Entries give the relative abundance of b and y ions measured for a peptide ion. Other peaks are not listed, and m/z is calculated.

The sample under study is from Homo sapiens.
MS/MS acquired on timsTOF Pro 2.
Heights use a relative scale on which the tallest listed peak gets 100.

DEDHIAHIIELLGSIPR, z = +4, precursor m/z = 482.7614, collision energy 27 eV
- (272.172,95) [y2]
- (385.256,35) [y3]
- (409.675,79) [b7 2+]
- (466.217,95) [b8 2+]
- (472.288,14) [y4]
- (497.163,29) [b4]
- (522.759,56) [b9 2+]
- (529.309,77) [y5]
- (587.280,100) [b10 2+]
- (624.377,46) [y11 2+]
- (642.393,55) [y6]
- (643.822,54) [b11 2+]
- (681.284,54) [b6]
- (818.343,94) [b7]
- (884.520,27) [y8]
- (931.427,71) [b8]
- (1044.511,14) [b9]

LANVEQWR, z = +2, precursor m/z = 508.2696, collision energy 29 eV
- (299.171,24) [b3]
- (361.198,49) [y2]
- (398.240,5) [b4]
- (489.257,40) [y3]
- (527.282,13) [b5]
- (618.299,100) [y4]
- (717.368,85) [y5]
- (831.411,40) [y6]
- (902.448,45) [y7]

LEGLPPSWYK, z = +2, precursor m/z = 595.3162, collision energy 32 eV
- (243.134,56) [b2]
- (300.155,58) [b3]
- (310.176,9) [y2]
- (413.239,59) [b4]
- (496.255,30) [y3]
- (583.287,37) [y4]
- (680.340,74) [y5]
- (777.393,100) [y6]
- (890.477,53) [y7]
- (947.499,28) [y8]
- (1043.520,10) [b9]

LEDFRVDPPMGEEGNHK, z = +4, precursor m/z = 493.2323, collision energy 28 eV
- (243.134,68) [b2]
- (284.172,36) [y2]
- (331.169,67) [b5 2+]
- (358.161,26) [b3]
- (385.675,36) [y7 2+]
- (398.215,27) [y3]
- (438.217,64) [b7 2+]
- (455.236,42) [y4]
- (486.743,69) [b8 2+]
- (535.269,65) [b9 2+]
- (548.248,65) [y10 2+]
- (584.279,77) [y5]
- (629.300,71) [b11 2+]
- (661.330,28) [b5]
- (713.321,13) [y6]
- (770.343,100) [y7]
- (786.854,58) [b14 2+]
- (875.426,33) [b7]
- (901.383,28) [y8]
- (998.436,35) [y9]

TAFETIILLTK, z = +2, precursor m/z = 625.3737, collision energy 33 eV
- (248.160,34) [y2]
- (320.160,15) [b3]
- (361.245,27) [y3]
- (449.203,8) [b4]
- (474.329,8) [y4]
- (587.413,100) [y5]
- (663.335,14) [b6]
- (700.497,20) [y6]
- (801.544,17) [y7]
- (930.587,31) [y8]
- (1077.655,28) [y9]

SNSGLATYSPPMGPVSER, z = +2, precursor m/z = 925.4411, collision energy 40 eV
- (391.194,68) [y3]
- (459.220,68) [b5]
- (530.257,32) [b6]
- (631.305,71) [b7]
- (794.368,59) [b8]
- (872.429,38) [y8]
- (881.400,30) [b9]
- (969.482,100) [y9]
- (1056.514,65) [y10]
- (1219.578,16) [y11]

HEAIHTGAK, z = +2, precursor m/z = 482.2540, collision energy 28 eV
- (267.109,39) [b2]
- (275.171,66) [y3]
- (338.146,100) [b3]
- (376.219,18) [y4]
- (451.230,92) [b4]
- (513.278,84) [y5]
- (697.399,89) [y7]
- (746.358,58) [b7]
- (826.442,18) [y8]

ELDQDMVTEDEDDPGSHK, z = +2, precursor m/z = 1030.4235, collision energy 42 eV
- (243.134,51) [b2]
- (371.204,58) [y3]
- (525.278,100) [y5]
- (601.246,26) [b5]
- (640.305,34) [y6]
- (732.287,56) [b6]
- (831.355,43) [b7]
- (884.374,40) [y8]
- (932.403,30) [b8]
- (999.401,26) [y9]
- (1128.444,49) [y10]
- (1420.542,24) [b12]

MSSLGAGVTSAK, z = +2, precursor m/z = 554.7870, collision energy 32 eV
- (218.150,57) [y2]
- (219.080,92) [b2]
- (305.182,47) [y3]
- (406.230,44) [y4]
- (419.196,58) [b4]
- (562.320,90) [y6]
- (633.357,51) [y7]
- (690.378,100) [y8]
- (803.462,74) [y9]
- (890.494,44) [y10]
- (977.526,48) [y11]

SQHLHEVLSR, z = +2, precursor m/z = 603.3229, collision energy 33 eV
- (262.151,35) [y2]
- (353.157,76) [b3]
- (375.235,17) [y3]
- (466.241,41) [b4]
- (474.303,31) [y4]
- (603.300,15) [b5]
- (603.346,95) [y5]
- (732.342,20) [b6]
- (740.405,100) [y6]
- (831.411,17) [b7]
- (853.489,34) [y7]
- (990.548,28) [y8]

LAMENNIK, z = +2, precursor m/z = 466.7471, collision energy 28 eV
- (260.197,20) [y2]
- (316.169,20) [b3]
- (374.240,23) [y3]
- (488.283,71) [y4]
- (559.254,22) [b5]
- (617.325,44) [y5]
- (673.297,70) [b6]
- (748.366,100) [y6]
- (819.403,39) [y7]

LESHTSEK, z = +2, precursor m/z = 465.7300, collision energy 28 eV
- (243.134,17) [b2]
- (330.166,30) [b3]
- (363.187,29) [y3]
- (464.235,39) [y4]
- (467.225,26) [b4]
- (568.273,6) [b5]
- (601.294,51) [y5]
- (655.305,7) [b6]
- (688.326,100) [y6]
- (817.369,33) [y7]